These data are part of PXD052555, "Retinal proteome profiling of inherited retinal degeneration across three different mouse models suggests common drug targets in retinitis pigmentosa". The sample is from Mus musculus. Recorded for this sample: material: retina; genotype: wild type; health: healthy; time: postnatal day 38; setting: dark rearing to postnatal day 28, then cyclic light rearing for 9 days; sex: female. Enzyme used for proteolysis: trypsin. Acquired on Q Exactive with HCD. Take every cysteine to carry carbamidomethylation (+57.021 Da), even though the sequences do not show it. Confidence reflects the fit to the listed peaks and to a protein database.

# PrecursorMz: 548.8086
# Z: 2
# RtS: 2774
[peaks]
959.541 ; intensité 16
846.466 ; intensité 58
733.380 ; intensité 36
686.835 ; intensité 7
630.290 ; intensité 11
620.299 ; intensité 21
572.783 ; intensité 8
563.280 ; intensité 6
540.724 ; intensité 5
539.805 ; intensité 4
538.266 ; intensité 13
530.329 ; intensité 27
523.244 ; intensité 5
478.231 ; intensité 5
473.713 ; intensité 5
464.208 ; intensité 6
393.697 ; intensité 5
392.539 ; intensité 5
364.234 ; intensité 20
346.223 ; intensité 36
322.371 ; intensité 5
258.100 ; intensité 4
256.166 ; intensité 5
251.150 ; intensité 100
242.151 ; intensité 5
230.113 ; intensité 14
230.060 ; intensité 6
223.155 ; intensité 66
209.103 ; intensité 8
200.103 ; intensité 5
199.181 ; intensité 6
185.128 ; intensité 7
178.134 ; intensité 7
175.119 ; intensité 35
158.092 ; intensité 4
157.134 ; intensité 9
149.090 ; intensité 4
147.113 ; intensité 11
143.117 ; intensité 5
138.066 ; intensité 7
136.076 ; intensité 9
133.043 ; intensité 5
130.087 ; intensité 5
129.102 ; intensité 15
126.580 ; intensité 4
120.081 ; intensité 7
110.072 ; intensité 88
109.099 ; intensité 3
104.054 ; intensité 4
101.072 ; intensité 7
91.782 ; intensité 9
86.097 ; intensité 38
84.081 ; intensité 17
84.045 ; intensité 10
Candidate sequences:
1. HLIIGVSSDR (99%)
Molecular formula: C47H81N15O15
Calculated mass: 1095.6037 Da
Explained intensity: 64%
Protein's organism: Mus musculus
Measured neutral mass: 1095.603 Da
Interpreted peaks: 86.10 L/I immonium, 110.07 H immonium, 158.09 y_1-NH3, 175.12 y_1, 223.16 a_2, 251.15 b_2, 346.22 b_3-H2O, 364.23 b_3, 464.21 y_4, 539.81 parent-H2O++, 563.28 y_5, 620.30 y_6, 733.38 y_7, 846.47 y_8, 959.54 y_9